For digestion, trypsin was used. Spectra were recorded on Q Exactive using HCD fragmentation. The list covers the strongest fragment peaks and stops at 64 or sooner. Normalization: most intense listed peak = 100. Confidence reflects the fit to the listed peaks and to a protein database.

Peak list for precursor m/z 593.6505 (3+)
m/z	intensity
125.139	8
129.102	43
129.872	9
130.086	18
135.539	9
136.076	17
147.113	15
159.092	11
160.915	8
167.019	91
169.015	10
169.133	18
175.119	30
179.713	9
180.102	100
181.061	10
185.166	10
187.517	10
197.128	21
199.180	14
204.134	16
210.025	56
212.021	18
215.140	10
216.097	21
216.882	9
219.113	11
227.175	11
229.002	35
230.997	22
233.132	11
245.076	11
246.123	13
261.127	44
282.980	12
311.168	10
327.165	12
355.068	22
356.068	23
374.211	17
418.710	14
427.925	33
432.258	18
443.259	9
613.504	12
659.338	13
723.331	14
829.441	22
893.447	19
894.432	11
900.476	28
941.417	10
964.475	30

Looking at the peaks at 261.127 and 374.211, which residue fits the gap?
The difference is 113.084, which corresponds to leucine or isoleucine (L/I), residue mass 113.084.

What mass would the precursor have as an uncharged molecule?
1777.930 Da = 3 × (m/z − 1.00728).

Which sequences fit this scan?
LM[+15.9949]LLTNIAGLM[+15.9949]DKEGK
Estimated confidence: near certain
Other possibilities: none

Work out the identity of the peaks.
y1-H2O+	129.10
y1-NH3+	130.09
y1+	147.11
b2-CH4SO+	197.13
y2+	204.13
a2+	233.13
b2+	261.13
b3+	374.21
y7++	418.71
y4-H2O+	443.26
y6-CH4SO+	659.34
y6+	723.33
y8-CH4SO+	829.44
y8+	893.45
y9-CH4SO+	900.48
y9+	964.48

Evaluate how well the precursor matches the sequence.
The expected m/z is 593.6512, making the error -1.2 ppm.

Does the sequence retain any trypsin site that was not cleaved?
1; cleavage was missed after K13.

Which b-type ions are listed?
b2 and b3.

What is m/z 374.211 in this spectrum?
The m/z 374.211 peak is b3+, meaning the first 3 residues (LML), charge 1+.